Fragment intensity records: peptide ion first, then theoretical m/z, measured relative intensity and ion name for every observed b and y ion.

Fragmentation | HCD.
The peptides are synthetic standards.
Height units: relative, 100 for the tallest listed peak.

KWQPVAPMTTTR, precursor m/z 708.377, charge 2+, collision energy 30
175.119 2 y1
276.167 1 y2
315.182 6 b2
353.681 2 y6++
377.214 1 y3
389.200 1 y7++
443.240 20 b3
478.262 1 y4
487.260 4 y9++
551.290 1 y10++
639.361 1 b5
644.329 1 y11++
706.355 16 y6
710.398 3 b6
777.392 9 y7
876.461 5 y8
973.514 100 y9
1101.572 21 y10
1241.635 1 b11
1287.651 8 y11

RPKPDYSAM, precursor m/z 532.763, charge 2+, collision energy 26
150.058 25 y1
221.095 17 y2
254.161 29 b2
297.672 3 b5++
308.127 5 y3
379.203 7 b6++
382.256 12 b3
422.719 22 b7++
458.238 100 b8++
471.191 6 y4
594.336 16 b5
683.271 9 y6
757.399 17 b6
811.365 10 y7
844.431 24 b7
908.418 4 y8
915.468 24 b8

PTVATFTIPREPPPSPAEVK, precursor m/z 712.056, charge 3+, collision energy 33
147.113 84 y1
199.108 100 b2
246.181 49 y2
272.160 21 y5++
298.176 51 b3
369.213 38 b4
470.261 17 b5
543.314 35 y5
652.354 30 y12++
824.451 16 y8
832.954 48 y15++
883.478 57 y16++
918.996 87 y17++
921.504 48 y9
968.531 50 y18++
1019.054 32 y19++
1303.700 25 y12
1591.848 24 b15

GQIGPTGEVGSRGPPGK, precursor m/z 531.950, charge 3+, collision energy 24
147.113 1 y1
186.087 44 b2
228.134 1 y5++
299.171 9 b3
356.193 4 b4
378.212 1 y8++
398.240 1 y4
427.746 1 y9++
455.261 1 y5
492.267 1 y10++
520.778 3 y11++
571.302 1 y12++
611.315 1 b7
619.828 32 y13++
647.331 1 b14++
648.339 100 y14++
695.857 1 b15++
704.881 61 y15++
724.368 1 b16++
740.357 1 b8
755.416 2 y8
854.484 1 y9
1040.548 1 y11

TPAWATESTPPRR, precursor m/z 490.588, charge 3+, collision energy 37
175.119 100 y1
199.108 30 b2
263.166 15 y4++
270.145 18 b3
357.206 20 y6++
472.251 27 y8++
507.770 63 y9++
525.326 20 y4
600.810 73 y10++
626.373 5 y5
636.328 79 y11++
684.855 14 y12++
713.405 11 y6
842.448 12 y7
943.496 10 y8

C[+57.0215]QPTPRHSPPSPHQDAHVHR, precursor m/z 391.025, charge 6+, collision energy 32
156.593 11 y2++
175.119 100 y1
206.127 11 y3++
274.656 26 y4++
289.096 46 b2
293.141 6 b7+++
310.175 42 y5++
312.178 89 y2
322.152 14 b8+++
333.834 19 y8+++
366.185 25 y9+++
367.688 4 y6++
395.195 4 y10+++
411.246 87 y3
427.546 17 y11+++
431.718 12 y7++
439.208 6 b7++
459.897 16 y12+++
482.725 27 b8++
500.247 81 y8++
548.305 22 y4
548.773 64 y9++
592.289 18 y10++
619.342 38 y5
640.816 20 y11++
689.342 4 y12++
734.369 36 y6
862.428 49 y7
999.487 5 y8

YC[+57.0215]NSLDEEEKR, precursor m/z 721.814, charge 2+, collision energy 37
175.119 67 y1
303.214 49 y2
324.101 59 b2
432.257 19 y3
525.176 7 b4
561.299 24 y4
640.283 7 y10++
690.342 78 y5
805.369 90 y6
918.453 50 y7
1005.485 67 y8
1119.528 100 y9
1279.558 20 y10

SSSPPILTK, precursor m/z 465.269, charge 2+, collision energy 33
147.113 41 y1
175.071 21 b2
248.160 21 y2
286.194 5 y5++
334.721 61 y6++
361.245 27 y3
474.329 9 y4
571.381 94 y5
668.434 100 y6
755.466 25 y7
842.498 4 y8

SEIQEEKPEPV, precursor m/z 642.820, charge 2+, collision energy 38
118.086 2 y1
215.139 100 y2
217.082 64 b2
330.166 6 b3
344.182 1 y3
441.234 17 y4
458.225 1 b4
569.329 9 y5
587.267 2 b5
698.372 5 y6
716.310 1 b6
827.415 9 y7
941.457 1 b8
955.473 4 y8
1068.557 1 y9
1070.500 1 b9

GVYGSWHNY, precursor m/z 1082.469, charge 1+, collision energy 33
182.081 1 y1
296.124 12 y2
320.160 3 b3
377.182 6 b4
433.183 100 y3
464.214 8 b5
619.262 13 y4
650.293 4 b6
706.294 5 y5
763.316 12 y6
787.352 40 b7
901.395 23 b8
926.379 15 y7

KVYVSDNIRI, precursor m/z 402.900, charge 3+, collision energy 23
132.102 22 y1
228.171 12 b2
288.203 59 y2
346.684 13 b6++
391.234 98 b3
401.287 71 y3
460.248 9 b8++
490.302 100 b4
515.330 97 y4
538.298 12 b9++
577.334 22 b5
630.357 71 y5
692.361 44 b6
717.389 39 y6
806.404 22 b7

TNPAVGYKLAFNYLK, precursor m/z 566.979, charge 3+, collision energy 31
147.113 9 y1
216.098 36 b2
260.197 6 y2
384.188 1 b4
423.260 2 y3
498.797 3 y8++
537.303 4 y4
580.329 2 y9++
608.840 9 y10++
658.374 19 y11++
684.372 10 y5
693.893 14 y12++
742.419 100 y13++
755.409 15 y6
799.440 2 y14++
868.493 14 y7
996.588 7 y8
1159.651 2 y9
1216.672 8 y10
1315.741 2 y11